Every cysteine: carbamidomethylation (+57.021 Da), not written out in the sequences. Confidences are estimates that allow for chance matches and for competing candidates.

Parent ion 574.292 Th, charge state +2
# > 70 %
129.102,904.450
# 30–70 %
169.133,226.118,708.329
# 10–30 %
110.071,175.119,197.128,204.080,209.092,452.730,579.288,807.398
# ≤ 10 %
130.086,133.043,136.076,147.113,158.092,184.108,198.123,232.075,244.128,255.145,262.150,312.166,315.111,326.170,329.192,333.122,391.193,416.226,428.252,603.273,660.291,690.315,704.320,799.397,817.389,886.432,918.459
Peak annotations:
ion	m/z
y1	175.119
y3	329.192
y4	416.226
y5	579.288
y6	708.329
y7	807.398
y8	904.450
y8++	452.730
b2	244.128
y1-NH3	158.092
y2-NH3	255.145
y3-NH3	312.166
y6-H2O	690.315
y8-H2O	886.432
b2-H2O	226.118
internal PV-CO	169.133
internal PV	197.128
internal PVE	326.170
immonium Y	136.076
Proposed peptides:
* DKPVEYSGPR, probability 99%
Mods: none; Intensity explained: 61%; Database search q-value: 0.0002; Protein match: Protein disulfide-isomerase (NCU09223, Q7S399); Species: Neurospora crassa

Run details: The sample derives from Neurospora crassa. Sample conditions: strain: FGSC 2489; genotype: wild type; medium: Vogel's salts, pre-grown on 2% sucrose; treatment: glucomannodextrins; dose: 2 mM; time: 2 minute. The enzyme used for digestion was trypsin. The experiment used Q Exactive as its mass spectrometer.